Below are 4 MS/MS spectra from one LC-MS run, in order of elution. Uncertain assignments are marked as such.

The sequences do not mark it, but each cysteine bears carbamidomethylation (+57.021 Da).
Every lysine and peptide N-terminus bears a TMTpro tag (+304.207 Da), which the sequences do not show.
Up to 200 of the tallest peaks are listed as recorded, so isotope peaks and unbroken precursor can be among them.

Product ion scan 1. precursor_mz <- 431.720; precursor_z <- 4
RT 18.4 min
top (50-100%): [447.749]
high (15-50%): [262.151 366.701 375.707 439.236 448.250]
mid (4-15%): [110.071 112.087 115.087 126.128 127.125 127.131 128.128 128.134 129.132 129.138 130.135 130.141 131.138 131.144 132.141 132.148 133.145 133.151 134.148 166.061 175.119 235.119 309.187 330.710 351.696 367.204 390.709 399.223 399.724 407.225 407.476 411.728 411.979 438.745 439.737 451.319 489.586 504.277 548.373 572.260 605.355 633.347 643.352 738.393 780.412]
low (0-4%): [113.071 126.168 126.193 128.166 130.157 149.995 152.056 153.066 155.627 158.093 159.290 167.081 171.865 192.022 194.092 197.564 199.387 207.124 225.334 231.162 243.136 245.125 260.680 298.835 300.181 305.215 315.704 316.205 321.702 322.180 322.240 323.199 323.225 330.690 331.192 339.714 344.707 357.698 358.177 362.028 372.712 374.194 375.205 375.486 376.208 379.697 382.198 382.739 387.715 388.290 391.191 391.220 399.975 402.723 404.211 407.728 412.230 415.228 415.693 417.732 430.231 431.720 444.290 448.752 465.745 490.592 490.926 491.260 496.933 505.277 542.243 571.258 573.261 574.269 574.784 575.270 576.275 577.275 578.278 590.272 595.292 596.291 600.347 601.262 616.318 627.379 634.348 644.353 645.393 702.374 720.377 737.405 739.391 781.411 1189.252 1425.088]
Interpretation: RS[+79.9663]SDPHRLESR
Estimated confidence: low
Alternatives: RSS[+79.9663]DPHRLESR, low
Too few site-determining ions to place the modification firmly.
Marked peaks, assuming the first:
175.119,y1
262.151,y2
391.191,y3
504.277,y4
330.690,y5^2
399.223,y6^2
447.749,y7^2
298.835,y7^3
231.162,b1^2
358.177,b3^2
415.693,b4^2
158.093,y1-NH3
245.125,y2-NH3
643.352,y5-NH3
322.180,y5-NH3^2
780.412,y6-NH3
390.709,y6-NH3^2
438.745,y7-H2O^2
439.236,y7-NH3^2
309.187,b3-H3PO4^2
366.701,b4-H3PO4^2
415.228,b5-H3PO4^2
407.225,p-H3PO4^4
431.720,p^4
207.124,int PH-CO
235.119,int PH
243.136,int LE
391.220,int PHR
633.347,int PHRLE
720.377,int PHRLES
110.071,imm. H
112.087,imm. R-NH3
305.215,cleaved tag
126.128,reporter ion
127.125,reporter ion
127.131,reporter ion
128.128,reporter ion
128.134,reporter ion
129.132,reporter ion
129.138,reporter ion
130.135,reporter ion
130.141,reporter ion
131.138,reporter ion
131.144,reporter ion
132.141,reporter ion
132.148,reporter ion
133.145,reporter ion
133.151,reporter ion
134.148,reporter ion
331.192,y5^2 isotope
367.204,b4-H3PO4^2 isotope
399.724,y6^2 isotope
407.476,p-H3PO4^4 isotope
407.728,p-H3PO4^4 2nd isotope
439.737,y7-NH3^2 isotope
448.250,y7^2 isotope
448.752,y7^2 2nd isotope
505.277,y4 isotope
634.348,int PHRLE isotope
644.353,y5-NH3 isotope
781.411,y6-NH3 isotope

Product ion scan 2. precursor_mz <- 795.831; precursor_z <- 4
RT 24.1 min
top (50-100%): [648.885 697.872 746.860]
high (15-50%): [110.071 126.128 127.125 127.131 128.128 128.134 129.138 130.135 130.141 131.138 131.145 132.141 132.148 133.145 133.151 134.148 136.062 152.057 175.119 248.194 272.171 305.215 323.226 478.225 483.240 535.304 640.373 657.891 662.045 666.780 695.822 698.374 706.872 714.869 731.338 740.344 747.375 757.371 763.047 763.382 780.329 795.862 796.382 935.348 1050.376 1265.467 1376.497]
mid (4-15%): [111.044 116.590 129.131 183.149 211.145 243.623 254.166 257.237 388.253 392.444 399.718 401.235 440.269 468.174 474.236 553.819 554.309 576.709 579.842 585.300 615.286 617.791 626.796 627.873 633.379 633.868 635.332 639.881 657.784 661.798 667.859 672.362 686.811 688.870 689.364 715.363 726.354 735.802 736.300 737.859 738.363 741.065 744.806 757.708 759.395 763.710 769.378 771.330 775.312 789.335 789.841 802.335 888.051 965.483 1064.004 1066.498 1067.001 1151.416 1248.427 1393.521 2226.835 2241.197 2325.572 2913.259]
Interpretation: TEHSHS[+79.9663]PGDSSAPIQNTDCCHSSER
Estimated confidence: high
Mods: phosphorylation on S6; Explained intensity: 43%; Bonds covered: 14 of 24
Marked peaks:
175.119,y1
478.225,y4
615.286,y5
775.312,y6
935.348,y7
468.174,y7^2
1050.376,y8
1151.416,y9
1265.467,y10
1393.521,y11
802.335,y13^2
535.304,b2
672.362,b3
759.395,b4
666.780,b9^2
789.335,b12^2
1248.427,y10-NH3
1376.497,y11-NH3
965.483,b6-H3PO4
483.240,b6-H3PO4^2
617.791,b9-H3PO4^2
657.784,b9-H2O^2
744.806,b11-H2O^2
740.344,b12-H3PO4^2
780.329,b12-H2O^2
771.330,p-H3PO4^4
110.071,imm. H
305.215,cleaved tag
126.128,reporter ion
127.125,reporter ion
127.131,reporter ion
128.128,reporter ion
128.134,reporter ion
129.131,reporter ion
129.138,reporter ion
130.135,reporter ion
130.141,reporter ion
131.138,reporter ion
131.145,reporter ion
132.141,reporter ion
132.148,reporter ion
133.145,reporter ion
133.151,reporter ion
134.148,reporter ion
789.841,b12^2 isotope

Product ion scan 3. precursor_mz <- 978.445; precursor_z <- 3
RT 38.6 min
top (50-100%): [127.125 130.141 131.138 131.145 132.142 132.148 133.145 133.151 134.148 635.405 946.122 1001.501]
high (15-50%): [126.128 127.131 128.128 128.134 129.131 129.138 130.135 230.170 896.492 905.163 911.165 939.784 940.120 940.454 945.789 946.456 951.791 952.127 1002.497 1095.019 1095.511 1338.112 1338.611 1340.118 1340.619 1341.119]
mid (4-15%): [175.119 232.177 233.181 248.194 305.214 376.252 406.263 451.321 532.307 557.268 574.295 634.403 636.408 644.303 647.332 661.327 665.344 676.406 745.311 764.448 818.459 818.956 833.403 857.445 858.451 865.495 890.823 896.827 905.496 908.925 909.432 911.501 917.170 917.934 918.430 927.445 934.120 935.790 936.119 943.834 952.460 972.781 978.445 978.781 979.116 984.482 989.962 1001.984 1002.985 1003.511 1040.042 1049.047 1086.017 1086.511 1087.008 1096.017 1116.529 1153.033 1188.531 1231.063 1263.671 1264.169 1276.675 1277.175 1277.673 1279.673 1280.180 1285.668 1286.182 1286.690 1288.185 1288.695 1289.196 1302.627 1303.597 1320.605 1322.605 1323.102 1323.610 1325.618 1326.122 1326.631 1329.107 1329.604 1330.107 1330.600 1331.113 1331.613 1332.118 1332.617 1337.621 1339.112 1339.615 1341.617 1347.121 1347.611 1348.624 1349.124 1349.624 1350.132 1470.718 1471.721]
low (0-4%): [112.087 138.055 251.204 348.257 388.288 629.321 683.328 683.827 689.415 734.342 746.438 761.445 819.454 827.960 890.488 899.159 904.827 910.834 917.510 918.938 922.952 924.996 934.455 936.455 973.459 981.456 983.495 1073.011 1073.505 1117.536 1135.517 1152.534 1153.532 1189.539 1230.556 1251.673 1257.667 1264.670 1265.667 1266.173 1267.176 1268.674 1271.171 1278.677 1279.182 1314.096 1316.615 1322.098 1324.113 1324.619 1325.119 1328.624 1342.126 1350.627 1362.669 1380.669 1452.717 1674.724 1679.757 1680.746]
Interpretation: ASS[+79.9663]DGEGTMSRPASVDGSPVSPSTNR
Estimated confidence: medium
Alternatives: AS[+79.9663]SDGEGTMSRPASVDGSPVSPSTNR, very low
Too few site-determining ions to place the modification firmly.
Marked peaks, assuming the first:
175.119,y1
574.295,y5
661.327,y6
857.445,y8
1001.501,y10
1116.529,y11
1302.627,y13
1470.718,y15
922.952,y18^2
1001.984,y20^2
1095.019,y22^2
1152.534,y23^2
376.252,b1
745.311,b4
557.268,y5-NH3
644.303,y6-NH3
927.445,y9-NH3
983.495,y10-H2O
984.482,y10-NH3
1452.717,y15-H2O
1086.017,y22-H2O^2
1086.511,y22-NH3^2
1230.556,y25-H3PO4^2
532.307,b3-H3PO4
647.332,b4-H3PO4
833.403,b6-H3PO4
683.328,b11-H3PO4^2
917.934,b16-H3PO4^2
989.962,b18-H3PO4^2
1314.096,b24-H2O^2
348.257,a1
945.789,p-H3PO4^3
972.781,p-NH3^3
978.445,p^3
112.087,imm. R-NH3
305.214,cleaved tag
126.128,reporter ion
127.125,reporter ion
127.131,reporter ion
128.128,reporter ion
128.134,reporter ion
129.131,reporter ion
129.138,reporter ion
130.135,reporter ion
130.141,reporter ion
131.138,reporter ion
131.145,reporter ion
132.142,reporter ion
132.148,reporter ion
133.145,reporter ion
133.151,reporter ion
134.148,reporter ion
683.827,b11-H3PO4^2 isotope
858.451,y8 isotope
918.430,b16-H3PO4^2 isotope
918.938,b16-H3PO4^2 2nd isotope
946.122,p-H3PO4^3 isotope
946.456,p-H3PO4^3 2nd isotope
978.781,p^3 isotope
979.116,p^3 2nd isotope
1002.497,y10 isotope
1087.008,y22-NH3^2 isotope
1095.511,y22^2 isotope
1096.017,y22^2 2nd isotope
1117.536,y11 isotope
1231.063,y25-H3PO4^2 isotope
1471.721,y15 isotope

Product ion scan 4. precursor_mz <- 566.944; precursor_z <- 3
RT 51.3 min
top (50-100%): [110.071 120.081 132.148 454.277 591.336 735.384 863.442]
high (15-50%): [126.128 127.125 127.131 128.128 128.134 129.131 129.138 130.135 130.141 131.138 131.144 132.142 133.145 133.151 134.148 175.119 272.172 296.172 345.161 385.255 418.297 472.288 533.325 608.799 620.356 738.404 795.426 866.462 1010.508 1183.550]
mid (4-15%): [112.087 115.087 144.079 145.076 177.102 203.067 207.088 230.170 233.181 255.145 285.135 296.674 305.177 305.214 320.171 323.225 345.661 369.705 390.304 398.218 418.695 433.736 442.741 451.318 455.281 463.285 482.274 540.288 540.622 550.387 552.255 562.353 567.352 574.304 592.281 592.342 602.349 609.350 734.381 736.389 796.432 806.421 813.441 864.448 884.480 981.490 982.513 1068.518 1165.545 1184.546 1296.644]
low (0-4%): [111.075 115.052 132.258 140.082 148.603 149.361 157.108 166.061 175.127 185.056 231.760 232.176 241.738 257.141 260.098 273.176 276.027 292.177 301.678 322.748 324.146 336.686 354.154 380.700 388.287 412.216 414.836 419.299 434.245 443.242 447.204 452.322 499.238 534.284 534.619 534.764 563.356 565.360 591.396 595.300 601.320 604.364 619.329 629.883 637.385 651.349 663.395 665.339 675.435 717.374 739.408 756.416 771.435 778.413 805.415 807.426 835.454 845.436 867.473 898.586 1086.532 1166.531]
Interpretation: LDSDAGFHS[+79.9663]LPR
Estimated confidence: high
Mods: phosphorylation on S9; Explained intensity: 84%; Bonds covered: 11 of 11
Marked peaks:
175.119,y1
272.172,y2
385.255,y3
552.255,y4
345.161,y5^2
418.695,y6^2
447.204,y7^2
418.297,b1
533.325,b2
620.356,b3
735.384,b4
806.421,b5
863.442,b6
1010.508,b7
157.108,y1-H2O
255.145,y2-NH3
454.277,y4-H3PO4
591.336,y5-H3PO4
296.172,y5-H3PO4^2
738.404,y6-H3PO4
369.705,y6-H3PO4^2
795.426,y7-H3PO4
398.218,y7-H3PO4^2
866.462,y8-H3PO4
433.736,y8-H3PO4^2
981.490,y9-H3PO4
1068.518,y10-H3PO4
534.764,y10-H3PO4^2
1183.550,y11-H3PO4
592.281,y11-H3PO4^2
602.349,b3-H2O
717.374,b4-H2O
845.436,b6-H2O
608.799,b9-H3PO4^2
665.339,b10-H3PO4^2
390.304,a1
982.513,a7
534.284,p-H3PO4^3
185.056,int DS-H2O
203.067,int DS
257.141,int FH-CO
285.135,int FH
110.071,imm. H
112.087,imm. R-NH3
120.081,imm. F
305.214,cleaved tag
126.128,reporter ion
127.125,reporter ion
127.131,reporter ion
128.128,reporter ion
128.134,reporter ion
129.131,reporter ion
129.138,reporter ion
130.135,reporter ion
130.141,reporter ion
131.138,reporter ion
131.144,reporter ion
132.142,reporter ion
132.148,reporter ion
133.145,reporter ion
133.151,reporter ion
134.148,reporter ion
111.075,imm. H isotope
273.176,y2 isotope
296.674,y5-H3PO4^2 isotope
345.661,y5^2 isotope
419.299,b1 isotope
455.281,y4-H3PO4 isotope
534.619,p-H3PO4^3 isotope
592.342,y5-H3PO4 isotope
736.389,b4 isotope
739.408,y6-H3PO4 isotope
796.432,y7-H3PO4 isotope
807.426,b5 isotope
864.448,b6 isotope
867.473,y8-H3PO4 isotope
1184.546,y11-H3PO4 isotope

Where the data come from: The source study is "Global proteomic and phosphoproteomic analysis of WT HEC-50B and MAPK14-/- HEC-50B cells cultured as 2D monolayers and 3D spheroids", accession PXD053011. The material is from Homo sapiens. The study asks how 3D spheroid culture, which mimics malignant peritoneal effusion, changes the proteome and phosphoproteome of high grade endometrial carcinoma cells, and whether the kinase MAPK14 (p38a) is needed for these changes. Wild type and MAPK14 knockout HEC-50B cells were grown as 2D monolayers or 3D spheroids for 12 days in biological triplicate, then TMTpro 16plex labelled and pooled. These runs are the phosphopeptide-enriched fractions of the pooled plex. Conditions of this sample: strain: HEC-50B; material: cells; time: 12 days culture; extract: phosphopeptides (Fe-NTA enrichment); mixed conditions: wild type and MAPK14 knockout, 2D monolayer and 3D spheroid; fraction: 4. The sample was digested using trypsin. Spectra were acquired by HCD fragmentation; the instrument was Orbitrap Exploris 480.